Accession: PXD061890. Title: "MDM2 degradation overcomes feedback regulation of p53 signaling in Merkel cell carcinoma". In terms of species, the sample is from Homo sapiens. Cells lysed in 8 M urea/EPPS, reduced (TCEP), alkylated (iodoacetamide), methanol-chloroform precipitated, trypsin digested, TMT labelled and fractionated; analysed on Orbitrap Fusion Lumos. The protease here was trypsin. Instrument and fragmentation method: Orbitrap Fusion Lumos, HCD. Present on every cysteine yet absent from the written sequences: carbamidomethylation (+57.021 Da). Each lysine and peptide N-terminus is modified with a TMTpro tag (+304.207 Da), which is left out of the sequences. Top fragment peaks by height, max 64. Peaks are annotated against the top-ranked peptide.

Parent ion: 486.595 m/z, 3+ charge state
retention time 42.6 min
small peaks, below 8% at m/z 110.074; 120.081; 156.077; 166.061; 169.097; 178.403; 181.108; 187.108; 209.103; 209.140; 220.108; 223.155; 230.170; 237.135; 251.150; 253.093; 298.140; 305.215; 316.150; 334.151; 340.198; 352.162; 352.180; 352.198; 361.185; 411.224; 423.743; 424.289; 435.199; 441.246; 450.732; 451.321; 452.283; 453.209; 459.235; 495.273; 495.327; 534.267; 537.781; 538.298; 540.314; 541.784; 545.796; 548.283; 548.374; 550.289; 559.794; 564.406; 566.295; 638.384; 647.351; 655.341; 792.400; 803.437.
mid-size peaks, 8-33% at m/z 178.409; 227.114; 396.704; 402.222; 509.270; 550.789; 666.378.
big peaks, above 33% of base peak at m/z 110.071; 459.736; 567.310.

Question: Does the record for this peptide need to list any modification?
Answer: Negative.

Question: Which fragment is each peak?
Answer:
110.07,immonium H
567.31,b2
459.74,b5(2+)
227.11,y2
666.38,b3
550.79,b7-H2O(2+)
402.22,b4(2+)
509.27,b6(2+)
396.70,y7(2+)
209.10,y2-H2O
253.09,internal HD
352.16,internal DVH
655.34,y6
452.28,b1
237.14,internal VH
638.38,a3
559.79,b7(2+)
298.14,internal DVT-H2O
453.21,internal HDVT
316.15,internal DVT
540.31,y5
251.15,internal LH
441.25,y4
340.20,y3
120.08,immonium F
792.40,y7
209.14,internal VH-CO
803.44,b4
352.20,internal TLH
450.73,b5-H2O(2+)
424.29,a1
223.16,internal LH-CO
305.22,cleaved tag

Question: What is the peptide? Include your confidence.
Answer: FDVHDVTLHA (99%)

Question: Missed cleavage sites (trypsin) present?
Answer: No site was missed.